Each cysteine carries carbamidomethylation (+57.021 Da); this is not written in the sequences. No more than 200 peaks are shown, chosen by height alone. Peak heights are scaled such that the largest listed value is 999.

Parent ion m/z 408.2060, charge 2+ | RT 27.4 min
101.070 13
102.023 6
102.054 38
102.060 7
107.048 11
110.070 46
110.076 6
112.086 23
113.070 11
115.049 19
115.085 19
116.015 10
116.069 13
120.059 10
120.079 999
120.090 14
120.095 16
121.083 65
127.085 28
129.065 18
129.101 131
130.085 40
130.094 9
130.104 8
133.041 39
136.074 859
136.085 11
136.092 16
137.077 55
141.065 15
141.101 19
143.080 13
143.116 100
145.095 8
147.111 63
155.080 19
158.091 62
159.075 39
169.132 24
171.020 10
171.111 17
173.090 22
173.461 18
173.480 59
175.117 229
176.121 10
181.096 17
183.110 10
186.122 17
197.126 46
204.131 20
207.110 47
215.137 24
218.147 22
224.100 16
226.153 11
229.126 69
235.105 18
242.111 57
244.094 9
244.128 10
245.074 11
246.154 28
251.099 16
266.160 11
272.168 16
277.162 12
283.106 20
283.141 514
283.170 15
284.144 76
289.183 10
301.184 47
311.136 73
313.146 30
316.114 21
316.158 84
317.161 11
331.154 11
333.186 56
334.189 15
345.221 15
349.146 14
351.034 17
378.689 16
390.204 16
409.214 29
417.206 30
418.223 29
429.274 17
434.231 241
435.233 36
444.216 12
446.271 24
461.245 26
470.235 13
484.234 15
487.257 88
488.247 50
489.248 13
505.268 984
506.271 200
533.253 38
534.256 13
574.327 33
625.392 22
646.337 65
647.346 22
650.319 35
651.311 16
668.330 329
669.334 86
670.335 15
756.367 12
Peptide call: FYATSAR [99%]
Chemical formula: C37H54N10O11
Matched intensity: 75%
Bonds covered: 6 of 6
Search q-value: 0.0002
Measured neutral mass: 814.397 Da
Order taken from the database: none
Fragment assignments: 120.079: immonium F, 505.268: y_5+, 136.074: immonium Y, 283.141: a_2+, 668.330: y_6+, 434.231: y_4+, 175.117: y_1+, 506.271: y_5+ 13C, 487.257: y_5-H2O+, 669.334: y_6+ 13C, 316.158: y_3-NH3+, 284.144: a_2+ 13C, 311.136: b_2+, 229.126: y_2-NH3+, 121.083: immonium F 13C, 158.091: y_1-NH3+, 333.186: y_3+, 137.077: immonium Y 13C, 488.247: y_5-NH3+, 207.110: int YA-CO, 159.075: int SA, 435.233: y_4+ 13C, 650.319: y_6-H2O+, 417.206: y_4-NH3+, 246.154: y_2+, 112.086: immonium R-NH3, 173.090: int AT, 155.080: int AT-H2O, 235.105: int YA, 334.189: y_3+ 13C, 141.065: int SA-H2O, 670.335: y_6+ 13C2, 489.248: y_5-NH3+ 13C, 317.161: y_3-NH3+ 13C, 176.121: y_1+ 13C, 145.095: int AT-CO

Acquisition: The biological source of the sample is Labeo rohita. Sample conditions: material: intestine tissue; treatment: vehicle (PBS injection); time: 48 hours post infection. The proteins were cleaved with trypsin. Measured on Orbitrap Fusion (HCD).